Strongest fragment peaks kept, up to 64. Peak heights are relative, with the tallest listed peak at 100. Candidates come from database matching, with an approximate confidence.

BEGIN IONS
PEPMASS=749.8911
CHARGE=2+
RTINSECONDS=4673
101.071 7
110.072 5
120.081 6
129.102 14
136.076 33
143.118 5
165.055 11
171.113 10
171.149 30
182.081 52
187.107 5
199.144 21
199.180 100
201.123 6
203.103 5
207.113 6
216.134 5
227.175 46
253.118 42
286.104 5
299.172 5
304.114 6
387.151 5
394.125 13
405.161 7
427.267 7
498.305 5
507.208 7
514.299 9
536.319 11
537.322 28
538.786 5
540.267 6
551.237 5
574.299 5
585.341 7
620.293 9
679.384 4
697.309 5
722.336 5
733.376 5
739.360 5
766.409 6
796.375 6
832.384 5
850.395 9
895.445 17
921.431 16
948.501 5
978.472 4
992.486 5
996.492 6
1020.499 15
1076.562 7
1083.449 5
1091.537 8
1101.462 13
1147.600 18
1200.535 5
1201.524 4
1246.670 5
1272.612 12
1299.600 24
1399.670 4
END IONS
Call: IIYDDLSKQAVAY
Probability correct: 99%
Modifications: none
Elemental formula: C69H107N15O22
Theoretical neutral mass: 1497.7715 Da
Precursor error: -2.6 ppm
Matched intensity: 54%
Bonds covered: 8 of 12
Source protein: ATP synthase F(1) complex subunit alpha, mitochondrial (ATP5F1A, P25705)
Protein positions: 309-321
Species: Homo sapiens
Order taken from the database: Y3-D5, S7-K8
Fragment assignments:
mz,ion
199.180,a(2)
182.081,y(1)
227.175,b(2)
253.118,y(2)
136.076,imm. Y
1147.600,b(10)
394.125,YDD internal
1272.612,y(11)
171.113,AV internal
620.293,b(5)
1091.537,y(10)-H2O
1076.562,b(9)
427.267,KQAV internal
507.208,IYDD internal
101.071,imm. Q
766.409,y(7)
201.123,LS internal
733.376,b(6)
948.501,b(8)
143.118,AV-CO internal
538.786,b(9)²⁺
1246.670,b(11)
299.172,QAV internal
574.299,b(10)²⁺
216.134,SK internal

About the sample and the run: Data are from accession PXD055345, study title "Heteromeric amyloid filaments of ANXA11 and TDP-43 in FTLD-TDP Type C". Sampled organism(s): Homo sapiens. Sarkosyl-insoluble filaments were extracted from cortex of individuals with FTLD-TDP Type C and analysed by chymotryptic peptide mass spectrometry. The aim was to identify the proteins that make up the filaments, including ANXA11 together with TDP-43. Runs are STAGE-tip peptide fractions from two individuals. Sarkosyl-insoluble filaments, HFIP disassembly, urea, reduction/alkylation, chymotrypsin digestion, STAGE-tip fractionation (5-60% MeCN), nanoLC C18, Q Exactive Plus, DDA top15. The digesting enzyme was chymotrypsin. Instrument = Q Exactive Plus; fragmentation = HCD.